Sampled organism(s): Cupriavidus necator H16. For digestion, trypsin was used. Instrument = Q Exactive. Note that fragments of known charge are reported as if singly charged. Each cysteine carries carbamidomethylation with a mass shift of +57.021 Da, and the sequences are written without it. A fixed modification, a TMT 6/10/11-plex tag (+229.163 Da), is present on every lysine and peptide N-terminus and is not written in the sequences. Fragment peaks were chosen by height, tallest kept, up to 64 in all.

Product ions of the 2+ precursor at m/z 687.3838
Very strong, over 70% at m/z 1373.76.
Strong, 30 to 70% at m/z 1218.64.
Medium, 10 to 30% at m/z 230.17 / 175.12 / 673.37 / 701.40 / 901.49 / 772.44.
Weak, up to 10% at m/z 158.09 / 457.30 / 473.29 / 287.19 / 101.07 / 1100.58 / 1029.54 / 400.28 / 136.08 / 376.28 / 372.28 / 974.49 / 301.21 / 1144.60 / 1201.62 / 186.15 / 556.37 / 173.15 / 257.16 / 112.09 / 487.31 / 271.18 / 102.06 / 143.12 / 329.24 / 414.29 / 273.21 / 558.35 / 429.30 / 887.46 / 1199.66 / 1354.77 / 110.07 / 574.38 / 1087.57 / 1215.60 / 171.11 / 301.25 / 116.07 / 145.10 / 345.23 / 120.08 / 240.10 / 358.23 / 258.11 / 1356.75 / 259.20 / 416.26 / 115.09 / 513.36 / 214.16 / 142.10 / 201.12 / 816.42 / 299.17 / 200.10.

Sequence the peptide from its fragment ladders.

Taking the precursor at m/z 687.3838 with its charge of 2+, we get a neutral mass of 1372.753 Da.

We read the y series from the C-terminus, starting from water plus a proton (19.018):
y1 175.12: +156.10 = R
y3 345.23: +170.11 = a gap (could be A + V, or G + L/I, in either order)
y4 473.29: +128.06 = Q
y6 701.40: +228.11 = a gap (could be D + L/I, or E + V, or M + P, in either order)
y7 816.42: +115.02 = D
y8 887.46: +71.04 = A
y9 974.49: +87.03 = S
y10 1087.57: +113.08 = L/I
From: last y ion; to: whole peptide (MH+); difference: 286.19 = G with the terminal +229.16

b series read N-terminus first; origin at a proton (1.007):
b1 287.19: +286.18 = G with the terminal +229.16
b2 400.28: +113.09 = L/I
b3 487.31: +87.03 = S
b4 558.35: +71.04 = A
b5 673.37: +115.02 = D
b6 772.44: +99.07 = V
b7 901.49: +129.05 = E
b8 1029.54: +128.05 = Q
b9 1100.58: +71.04 = A
b10 1199.66: +99.08 = V
Subtract the last b ion from the whole peptide (MH+, less water): 156.09 = R

The match is GLSADVEQAVR (calculated mass 1372.751 Da). The mass differences alone cannot distinguish L from I.

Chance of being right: 0.99
Fragment matches:
175.12 → y1
345.23 → y3
473.29 → y4
701.40 → y6
816.42 → y7
887.46 → y8
974.49 → y9
1087.57 → y10
287.19 → b1
400.28 → b2
487.31 → b3
558.35 → b4
673.37 → b5
772.44 → b6
901.49 → b7
1029.54 → b8
1100.58 → b9
1199.66 → b10
158.09 → y1-NH3
257.16 → y2-NH3
259.20 → a1
372.28 → a2
1373.76 → precursor
299.17 → int(QAV)
101.07 → immonium Q
102.06 → immonium E
112.09 → immonium R-NH3
230.17 → intact tag